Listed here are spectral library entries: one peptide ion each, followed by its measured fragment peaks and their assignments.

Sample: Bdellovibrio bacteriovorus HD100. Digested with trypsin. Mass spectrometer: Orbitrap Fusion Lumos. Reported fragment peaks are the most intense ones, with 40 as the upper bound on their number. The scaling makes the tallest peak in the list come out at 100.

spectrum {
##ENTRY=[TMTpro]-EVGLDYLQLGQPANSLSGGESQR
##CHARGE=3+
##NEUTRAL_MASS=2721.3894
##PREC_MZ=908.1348
 Product m/z    INTENSITY          ion
======================================
     818.456          100           b5
    1202.573           91          y12
     981.520           62           b6
     226.827           34
     136.075           34       imm. Y
    1094.606           26           b7
     720.326           25           y7
    1387.654           24          y14
    1222.664           17           b8
     703.428           16           b4
     434.256           16           b1
    1034.485           15          y10
     633.294           14           y6
     491.262           14
     920.443           13           y9
     226.811           13
     590.344           13           b3
     533.323           13           b2
     242.150           11  internal-LQ
     833.407           11           y8
     601.790           10      y12(2+)
     390.208            9           y3
    1185.556            8      y12-NH3
     299.171            8 internal-QLG
    1105.521            7          y11
    1500.738            7          y15
    1330.639            7          y13
     547.805            6
     409.732            6
     283.140            6 internal-GQP
     352.219            5
     576.270            5           y5
     953.524            5           a6
     668.375            4
    1335.735            4           b9
    1184.560            4      y12-H2O
     286.139            4 internal-GLD
     656.810            4  y13-H2O(2+)
     370.172            4 internal-PANS
     648.384            4
}
Match confidence: 99%

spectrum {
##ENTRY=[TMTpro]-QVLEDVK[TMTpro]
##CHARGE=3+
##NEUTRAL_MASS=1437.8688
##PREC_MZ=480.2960
 Product m/z    INTENSITY          ion
======================================
     226.825          100
     357.066           60
     451.320           50           y1
     301.058           44
     299.061           44
     532.340           40           b2
     433.274           36           b1
     645.426           14           b3
     355.068           14
     283.049           14
     223.064           14
     889.490           12           b5
     225.060           12
     665.423           11           y3
    1156.115           10
     618.383           10
     243.368           10
     550.395            9           y2
     287.005            9
     226.810            9
     305.214            9  cleaved tag
     704.630            9
     540.843            9
     310.001            9
     323.390            9
     659.541            9
     476.918            8
     285.009            8
     251.021            8
     120.295            7
}
Match confidence: 99%

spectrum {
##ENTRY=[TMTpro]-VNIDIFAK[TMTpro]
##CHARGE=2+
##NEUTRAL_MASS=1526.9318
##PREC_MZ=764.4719
 Product m/z    INTENSITY          ion
======================================
     746.437          100           b4
    1366.808           81
     451.320           76           y1
     404.283           64           b1
     669.426           55           y3
     226.816           51
     859.520           50           b5
     518.326           46           b2
    1006.589           46           b6
     522.358           42           y2
     782.508           38           y4
    1371.821           36
     687.473           36
    1373.828           36
     305.214           36  cleaved tag
     897.535           31           y5
     376.288           27           a1
    1124.667           25           y7
    1077.627           23           b7
     631.408           22           b3
     548.372           21
     735.414           19
     230.170           19
    1368.794           18
     616.435           18
     226.832           16
     603.416           16           a3
     233.179           15
     388.288           13
     755.963           12 precursor-NH3(2+)
     800.557           11
     517.367           11
    1295.762           10
    1349.776            9
    1298.775            9
    1095.645            9
     579.379            9
    1223.736            9
     726.449            9
    1010.619            8           y6
}
Match confidence: 95%